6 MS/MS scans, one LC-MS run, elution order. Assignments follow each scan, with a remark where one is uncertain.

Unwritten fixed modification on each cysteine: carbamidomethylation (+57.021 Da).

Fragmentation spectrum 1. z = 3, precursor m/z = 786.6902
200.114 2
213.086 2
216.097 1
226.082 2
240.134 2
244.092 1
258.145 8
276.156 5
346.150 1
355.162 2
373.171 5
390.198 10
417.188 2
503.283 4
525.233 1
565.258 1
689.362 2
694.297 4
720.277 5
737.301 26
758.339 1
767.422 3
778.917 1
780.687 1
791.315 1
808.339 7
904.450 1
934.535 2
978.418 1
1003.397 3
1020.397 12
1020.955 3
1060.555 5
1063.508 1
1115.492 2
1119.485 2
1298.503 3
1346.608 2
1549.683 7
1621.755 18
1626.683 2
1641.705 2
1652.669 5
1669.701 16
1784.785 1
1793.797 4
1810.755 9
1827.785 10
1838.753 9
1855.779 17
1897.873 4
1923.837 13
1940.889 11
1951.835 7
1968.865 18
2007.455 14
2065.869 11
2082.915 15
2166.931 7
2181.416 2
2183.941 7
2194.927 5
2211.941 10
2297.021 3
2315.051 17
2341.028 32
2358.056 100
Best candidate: (carb)-RYAMGDAPDYDRSQWLNEK
Probability: 90%
Peak assignments: {"b1": 200.11, "int. PD": 213.09, "int. SQ": 216.10, "int. NE-H2O": 226.08, "int. NE": 244.09, "y2-H2O": 258.15, "y2": 276.16, "b2-NH3": 346.15, "y3-NH3": 373.17, "y3": 390.20, "b3-NH3": 417.19, "y4": 503.28, "b4": 565.26, "y5": 689.36, "b6-NH3": 720.28, "b6": 737.30, "prec-H2O+++": 780.69, "b7-NH3": 791.32, "b7": 808.34, "y7": 904.45, "b9-NH3": 1003.40, "y8": 1060.56, "b11": 1298.50, "y13": 1621.76, "a14": 1641.71, "b14-NH3": 1652.67, "b14": 1669.70, "y15": 1793.80, "a15": 1827.79, "b15-NH3": 1838.75, "b15": 1855.78, "b16-NH3": 1951.84, "b16": 1968.87, "b17-NH3": 2065.87, "b17": 2082.92, "a18": 2183.94, "b18-NH3": 2194.93, "b18": 2211.94, "prec": 2358.06}

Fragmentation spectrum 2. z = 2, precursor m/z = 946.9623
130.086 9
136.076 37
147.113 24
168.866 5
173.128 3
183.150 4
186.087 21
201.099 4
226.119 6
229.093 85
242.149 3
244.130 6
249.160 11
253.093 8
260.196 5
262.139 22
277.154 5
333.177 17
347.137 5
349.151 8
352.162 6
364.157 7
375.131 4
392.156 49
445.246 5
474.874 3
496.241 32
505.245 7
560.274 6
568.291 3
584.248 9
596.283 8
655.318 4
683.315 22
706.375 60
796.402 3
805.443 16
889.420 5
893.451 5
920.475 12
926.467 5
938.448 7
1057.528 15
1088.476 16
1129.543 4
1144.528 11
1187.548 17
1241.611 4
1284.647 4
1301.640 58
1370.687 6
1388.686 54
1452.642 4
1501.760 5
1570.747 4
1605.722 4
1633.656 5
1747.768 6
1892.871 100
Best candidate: (carb)-GQYISPFHDVPIYADK
Probability: 85%
Lower-ranked matches: anything else - 15%
Peak assignments: {"y1-NH3": 130.09, "imm(Y)": 136.08, "y1": 147.11, "a2": 201.10, "b2": 229.09, "y2-H2O": 244.13, "int. YI-CO": 249.16, "int. HD": 253.09, "y2": 262.14, "int. YI": 277.15, "y3": 333.18, "int. HDV": 352.16, "a3": 364.16, "b3-NH3": 375.13, "b3": 392.16, "int. ISPF": 445.25, "y4": 496.24, "b4": 505.25, "int. PIYAD": 560.27, "int. PFHDV": 596.28, "y6": 706.38, "y7": 805.44, "y8": 920.48, "prec-NH3++": 938.45, "y9": 1057.53, "b9": 1088.48, "b10": 1187.55, "y11": 1301.64, "y12-H2O": 1370.69, "y12": 1388.69, "y13": 1501.76}

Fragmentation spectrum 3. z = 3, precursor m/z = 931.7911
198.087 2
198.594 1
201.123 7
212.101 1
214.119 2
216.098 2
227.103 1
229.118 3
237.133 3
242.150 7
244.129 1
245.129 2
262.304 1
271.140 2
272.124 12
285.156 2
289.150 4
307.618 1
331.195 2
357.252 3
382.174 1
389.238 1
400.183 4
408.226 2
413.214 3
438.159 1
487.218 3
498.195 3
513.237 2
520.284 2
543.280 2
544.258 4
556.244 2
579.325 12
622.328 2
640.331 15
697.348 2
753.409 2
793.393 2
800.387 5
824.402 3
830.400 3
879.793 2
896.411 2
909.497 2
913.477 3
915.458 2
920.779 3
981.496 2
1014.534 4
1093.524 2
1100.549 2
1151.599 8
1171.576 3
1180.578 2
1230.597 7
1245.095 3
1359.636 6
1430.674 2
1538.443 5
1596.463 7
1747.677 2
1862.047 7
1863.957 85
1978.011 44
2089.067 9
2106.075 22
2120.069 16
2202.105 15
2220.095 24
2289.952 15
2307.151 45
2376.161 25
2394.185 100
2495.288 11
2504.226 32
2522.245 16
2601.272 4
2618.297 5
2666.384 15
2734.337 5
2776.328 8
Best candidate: (carb)-DLQSSNQLSNHISSLFREDQIYR
Probability: 35%
Lower-ranked matches: anything else - 65%
Peak assignments: {"int. QS-H2O": 198.09, "int. LS": 201.12, "int. QS": 216.10, "int. LQ": 242.15, "a2": 244.13, "b2": 272.12, "b3-H2O": 382.17, "b3": 400.18, "b4": 487.22, "y4": 579.33, "y16": 1978.01, "y17": 2106.08, "y18-H2O": 2202.11, "y19": 2307.15, "y20-H2O": 2376.16, "y20": 2394.19, "y21-H2O": 2504.23, "y21": 2522.25, "y22-NH3": 2618.30}

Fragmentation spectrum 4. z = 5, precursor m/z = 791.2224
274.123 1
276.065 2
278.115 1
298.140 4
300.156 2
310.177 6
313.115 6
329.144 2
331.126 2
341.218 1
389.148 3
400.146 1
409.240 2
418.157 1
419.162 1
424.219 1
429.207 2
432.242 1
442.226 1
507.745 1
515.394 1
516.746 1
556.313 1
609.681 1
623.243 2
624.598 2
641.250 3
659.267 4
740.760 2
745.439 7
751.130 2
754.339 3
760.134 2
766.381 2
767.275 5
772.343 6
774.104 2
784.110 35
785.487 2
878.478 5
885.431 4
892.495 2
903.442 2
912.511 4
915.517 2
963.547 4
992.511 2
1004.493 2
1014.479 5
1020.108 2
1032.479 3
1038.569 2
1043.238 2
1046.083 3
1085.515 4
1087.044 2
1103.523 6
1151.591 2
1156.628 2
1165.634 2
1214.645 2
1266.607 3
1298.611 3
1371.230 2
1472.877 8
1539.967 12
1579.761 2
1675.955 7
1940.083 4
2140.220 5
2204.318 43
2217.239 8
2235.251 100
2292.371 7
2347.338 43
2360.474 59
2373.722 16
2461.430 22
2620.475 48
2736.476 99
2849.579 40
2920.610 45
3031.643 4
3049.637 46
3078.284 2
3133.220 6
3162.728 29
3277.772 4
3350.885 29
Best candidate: DGSASGTTLLEALDCILPPTRPTDKPLRLPLQ(deam)DVYK
Probability: 75%
Lower-ranked matches: anything else - 25%
Peak assignments: {"int. CI": 274.12, "int. DC": 276.07, "int. ALD": 300.16, "y2": 310.18, "b4-H2O": 313.12, "b4": 331.13, "int. LDC": 389.15, "b5-H2O": 400.15, "y3": 409.24, "b5": 418.16, "b8-H2O": 659.27, "b9-H2O": 772.34, "b10-H2O": 885.43, "y15++": 892.50, "b10": 903.44, "a11": 1004.49, "b11-H2O": 1014.48, "b11": 1032.48, "b12-H2O": 1085.52, "b12": 1103.52, "y16": 1940.08, "y19-H2O": 2217.24, "y19": 2235.25, "y21": 2461.43, "y23": 2736.48, "y24": 2849.58, "y25": 2920.61, "y26-H2O": 3031.64, "y26": 3049.64, "y27": 3162.73}

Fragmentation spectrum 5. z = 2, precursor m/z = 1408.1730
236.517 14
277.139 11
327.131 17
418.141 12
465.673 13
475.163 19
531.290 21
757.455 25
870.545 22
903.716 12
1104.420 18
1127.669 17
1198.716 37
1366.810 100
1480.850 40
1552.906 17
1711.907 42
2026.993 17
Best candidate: (carb)-DCVGSEVENACANPAAGTVILLENLR
Probability: 40%
Lower-ranked matches: anything else - 60%
Peak assignments: {"b3": 418.14, "b4": 475.16, "y4": 531.29, "y6": 757.46, "y7": 870.55, "b10": 1104.42, "y10": 1127.67, "y11": 1198.72, "y13": 1366.81, "y14": 1480.85, "y16": 1711.91}

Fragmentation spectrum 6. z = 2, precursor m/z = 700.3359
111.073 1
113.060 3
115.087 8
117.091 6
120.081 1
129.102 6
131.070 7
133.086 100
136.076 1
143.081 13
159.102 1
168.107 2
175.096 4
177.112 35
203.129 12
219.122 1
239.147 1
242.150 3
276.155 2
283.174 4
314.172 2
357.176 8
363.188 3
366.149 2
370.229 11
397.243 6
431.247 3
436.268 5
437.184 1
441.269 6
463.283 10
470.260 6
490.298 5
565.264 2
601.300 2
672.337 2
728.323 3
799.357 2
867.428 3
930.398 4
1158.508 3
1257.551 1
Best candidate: (carb)-VVDLMAYMASKE
Probability: 90%
Peak assignments: {"a1": 115.09, "imm(Y)": 136.08, "b1": 143.08, "b2": 242.15, "y2": 276.16, "b3": 357.18, "y3": 363.19, "int. MAY": 366.15, "int. AYMA": 437.18, "b4": 470.26, "y5": 565.26, "b5": 601.30, "b6": 672.34, "y6": 728.32, "y7": 799.36, "y8": 930.40, "y10": 1158.51}

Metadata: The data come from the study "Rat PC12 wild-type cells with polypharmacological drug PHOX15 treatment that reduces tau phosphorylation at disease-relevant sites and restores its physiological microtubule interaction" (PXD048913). The biological source of the sample is Rattus norvegicus. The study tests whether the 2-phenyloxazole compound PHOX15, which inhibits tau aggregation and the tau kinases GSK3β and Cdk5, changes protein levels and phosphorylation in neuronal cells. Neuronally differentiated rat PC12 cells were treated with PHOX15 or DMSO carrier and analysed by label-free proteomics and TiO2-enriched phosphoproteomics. NGF-differentiated PC12 cells were lysed in 8 M urea, reduced, alkylated and digested with trypsin/Lys-C; phosphopeptides were enriched with TiO2. Nano-LC on a PepMap C18 column, 180 min gradient, Q Exactive, label-free quantification. The digesting enzyme was trypsin. Spectra were acquired on Q Exactive.